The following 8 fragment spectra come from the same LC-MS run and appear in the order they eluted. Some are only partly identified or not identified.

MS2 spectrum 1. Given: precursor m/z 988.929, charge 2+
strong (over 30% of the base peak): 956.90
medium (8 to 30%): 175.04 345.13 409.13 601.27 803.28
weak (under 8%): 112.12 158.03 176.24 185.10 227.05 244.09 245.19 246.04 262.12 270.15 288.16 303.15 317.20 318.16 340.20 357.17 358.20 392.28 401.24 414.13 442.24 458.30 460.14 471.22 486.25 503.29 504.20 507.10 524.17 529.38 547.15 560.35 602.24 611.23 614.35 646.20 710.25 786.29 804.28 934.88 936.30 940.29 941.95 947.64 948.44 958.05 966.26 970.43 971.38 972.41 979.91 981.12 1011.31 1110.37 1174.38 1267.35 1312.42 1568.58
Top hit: SRIEDSDYATEVSN[+0.9840]M[+15.9949]SR
Certainty: 99%
Lower-ranked matches: nothing close
Annotated peaks:
175.04 y1
262.12 y2
409.13 y3
524.17 y4
611.23 y5
710.25 y6
1174.38 y10
486.25 b4
601.27 b5
803.28 b7
966.26 b8
1568.58 b14
245.19 y2-17
227.05 b2-17
1110.37 a10
979.91 precursor-18(2+)
602.24 b5 13C
804.28 b7 13C

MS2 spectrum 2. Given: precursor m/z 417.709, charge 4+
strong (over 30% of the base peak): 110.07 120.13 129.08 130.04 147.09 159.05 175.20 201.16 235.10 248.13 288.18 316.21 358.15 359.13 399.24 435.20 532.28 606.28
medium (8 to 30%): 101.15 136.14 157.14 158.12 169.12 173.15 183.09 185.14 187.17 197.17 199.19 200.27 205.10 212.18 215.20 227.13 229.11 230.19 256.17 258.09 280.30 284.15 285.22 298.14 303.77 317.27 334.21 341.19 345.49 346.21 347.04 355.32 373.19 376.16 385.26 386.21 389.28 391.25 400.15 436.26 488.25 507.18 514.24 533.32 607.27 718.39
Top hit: TQRLRDVMPGGGDHAG at M+1
Certainty: 98%
Lower-ranked matches: nothing close
Annotated peaks:
147.09 y2
284.15 y3
399.24 y4
230.19 b2
386.21 b3
435.20 b7(2+)
606.28 b11(2+)
129.08 y2-18
212.18 b2-18
358.15 a3
110.07 H immonium
400.15 y4 13C

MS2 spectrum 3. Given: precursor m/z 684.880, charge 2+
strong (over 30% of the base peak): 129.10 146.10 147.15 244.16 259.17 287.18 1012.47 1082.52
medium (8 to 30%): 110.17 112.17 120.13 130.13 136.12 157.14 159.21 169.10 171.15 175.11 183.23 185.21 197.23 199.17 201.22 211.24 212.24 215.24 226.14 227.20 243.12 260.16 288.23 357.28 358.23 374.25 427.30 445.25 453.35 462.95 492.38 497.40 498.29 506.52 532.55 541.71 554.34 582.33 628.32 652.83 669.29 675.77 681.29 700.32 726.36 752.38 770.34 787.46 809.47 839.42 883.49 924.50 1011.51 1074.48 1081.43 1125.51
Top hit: [+26.0157]-LFASHSTIELPK
Certainty: 60%
Lower-ranked matches: nothing close
Annotated peaks:
147.15 y1
244.16 y2
357.28 y3
700.32 y6
787.46 y7
924.50 y8
462.95 y8(2+)
1011.51 y9
506.52 y9(2+)
1082.52 y10
287.18 b2
358.23 b3
445.25 b4
582.33 b5
669.29 b6
770.34 b7
883.49 b8
1012.47 b9
1125.51 b10
129.10 y1-18
226.14 y2-18
427.30 b4-18
752.38 b7-18
112.17 a1
259.17 a2
554.34 a5
675.77 precursor-18(2+)
110.17 H immonium
120.13 F immonium

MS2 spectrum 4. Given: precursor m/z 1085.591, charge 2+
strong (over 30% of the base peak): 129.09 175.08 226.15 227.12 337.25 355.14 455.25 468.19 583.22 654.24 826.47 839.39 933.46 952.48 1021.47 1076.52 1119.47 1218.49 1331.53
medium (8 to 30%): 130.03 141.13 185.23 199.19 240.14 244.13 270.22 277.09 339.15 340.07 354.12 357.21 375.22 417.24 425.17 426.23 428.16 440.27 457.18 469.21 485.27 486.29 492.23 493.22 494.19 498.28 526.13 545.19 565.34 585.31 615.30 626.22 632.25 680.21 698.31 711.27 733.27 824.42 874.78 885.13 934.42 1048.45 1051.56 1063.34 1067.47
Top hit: KPELDAK[+57.0215]LVADSITSQLER
Certainty: 75%
Lower-ranked matches: nothing close
Annotated peaks:
175.08 y1
417.24 y3
545.19 y4
632.25 y5
733.27 y6
933.46 y8
1048.45 y9
1119.47 y10
1218.49 y11
1331.53 y12
1021.47 y18(2+)
226.15 b2
355.14 b3
468.19 b4
583.22 b5
654.24 b6
839.39 b7
952.48 b8
1051.56 b9
615.30 y5-17
565.34 b5-18
440.27 a4
626.22 a6
1076.52 precursor-18(2+)

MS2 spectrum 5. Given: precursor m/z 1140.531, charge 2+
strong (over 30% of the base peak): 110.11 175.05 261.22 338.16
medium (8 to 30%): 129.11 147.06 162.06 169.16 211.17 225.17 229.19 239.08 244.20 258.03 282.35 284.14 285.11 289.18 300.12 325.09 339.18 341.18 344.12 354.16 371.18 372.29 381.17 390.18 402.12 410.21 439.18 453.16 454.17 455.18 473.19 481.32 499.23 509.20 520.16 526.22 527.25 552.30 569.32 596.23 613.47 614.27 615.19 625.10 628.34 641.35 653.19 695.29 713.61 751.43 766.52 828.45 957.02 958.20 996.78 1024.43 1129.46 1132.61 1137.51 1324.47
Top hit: [+26.0157]-VYTHSVDEWLNEQTVDYR
Certainty: 85%
Lower-ranked matches: nothing close
Annotated peaks:
175.05 y1
338.16 y2
453.16 y3
552.30 y4
1024.43 y8
1137.51 y9
569.32 y9(2+)
289.18 b2
390.18 b3
527.25 b4
614.27 b5
828.45 b7
509.20 b4-18
596.23 b5-18
695.29 b6-18
261.22 a2
499.23 a4
110.11 H immonium

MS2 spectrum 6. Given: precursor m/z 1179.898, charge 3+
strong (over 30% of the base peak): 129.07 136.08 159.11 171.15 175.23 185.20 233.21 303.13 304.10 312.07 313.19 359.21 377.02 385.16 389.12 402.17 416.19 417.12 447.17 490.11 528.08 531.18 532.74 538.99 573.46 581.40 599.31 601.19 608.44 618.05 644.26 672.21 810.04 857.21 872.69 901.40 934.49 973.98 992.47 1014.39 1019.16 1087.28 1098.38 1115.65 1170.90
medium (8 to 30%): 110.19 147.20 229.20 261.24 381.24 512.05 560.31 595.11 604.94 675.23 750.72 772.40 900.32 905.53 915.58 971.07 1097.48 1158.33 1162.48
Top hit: KLC[+57.0215]TDATINQAFHYYM[+15.9949]VTEHYSGLFLNQR at M+1
Certainty: 90%
Lower-ranked matches: nothing close
Annotated peaks:
175.23 y1
303.13 y2
417.12 y3
934.49 y8
1097.48 y9
1019.16 y16(2+)
973.98 y24(3+)
402.17 b3
573.46 b10(2+)
750.72 b13(2+)
618.05 b5 or y10(2+)
772.40 y6-18 or b7-18
1087.28 y17(2+) or b18(2+)
110.19 H immonium
136.08 Y immonium

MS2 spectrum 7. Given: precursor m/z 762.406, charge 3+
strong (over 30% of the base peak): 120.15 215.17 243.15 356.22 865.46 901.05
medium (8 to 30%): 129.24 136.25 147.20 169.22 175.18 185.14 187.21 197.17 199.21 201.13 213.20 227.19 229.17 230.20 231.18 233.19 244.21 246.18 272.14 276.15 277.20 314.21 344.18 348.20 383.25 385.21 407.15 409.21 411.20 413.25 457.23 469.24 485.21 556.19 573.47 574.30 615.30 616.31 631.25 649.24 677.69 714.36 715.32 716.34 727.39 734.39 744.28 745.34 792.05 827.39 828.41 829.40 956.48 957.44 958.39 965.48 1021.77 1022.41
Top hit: [+26.0157]-SELEAFEVALENVRPTVEVK
Certainty: 85%
Lower-ranked matches: nothing close
Annotated peaks:
147.20 y1
246.18 y2
828.41 y7
727.39 y13(2+)
792.05 y14(2+)
865.46 y15(2+)
901.05 y16(2+)
965.48 y17(2+)
1022.41 y18(2+)
243.15 b2
356.22 b3
485.21 b4
556.19 b5
215.17 a2
956.48 b17(2+) or y17-18(2+)
120.15 F immonium
829.40 y7 13C

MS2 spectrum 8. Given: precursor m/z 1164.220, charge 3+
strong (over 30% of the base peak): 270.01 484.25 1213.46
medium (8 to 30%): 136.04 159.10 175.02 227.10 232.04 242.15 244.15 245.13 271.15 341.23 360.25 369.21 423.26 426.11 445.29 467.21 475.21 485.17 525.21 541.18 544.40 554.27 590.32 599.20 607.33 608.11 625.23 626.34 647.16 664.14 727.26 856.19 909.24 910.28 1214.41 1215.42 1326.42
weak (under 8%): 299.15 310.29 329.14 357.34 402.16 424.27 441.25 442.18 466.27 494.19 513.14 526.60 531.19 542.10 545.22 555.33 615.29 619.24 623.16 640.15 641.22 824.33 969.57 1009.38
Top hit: [+26.0157]-DQVDYM[+15.9949]DVSTQQVVSVGASLIPFLEHDDANR
Certainty: 40%
Lower-ranked matches: nothing close
Annotated peaks:
175.02 y1
360.25 y3
475.21 y4
590.32 y5
727.26 y6
856.19 y7
969.57 y8
1213.46 y10
607.33 y10(2+)
270.01 b2
369.21 b3
484.25 b4
647.16 b5
909.24 b7
466.27 b4-18
242.15 a2
619.24 a5
136.04 Y immonium
485.17 b4 13C
910.28 b7 13C
1214.41 y10 13C

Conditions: The sample material stems from Salmonella phage SPN3US. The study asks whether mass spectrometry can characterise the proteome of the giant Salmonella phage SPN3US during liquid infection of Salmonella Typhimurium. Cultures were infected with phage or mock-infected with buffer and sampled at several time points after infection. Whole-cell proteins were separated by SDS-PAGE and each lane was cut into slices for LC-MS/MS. The sample: material: cells; medium: M9CA medium with glucose. The peptides result from digestion with trypsin. Measured on Orbitrap Fusion Lumos. Fragment m/z values are accurate only to about 0.5.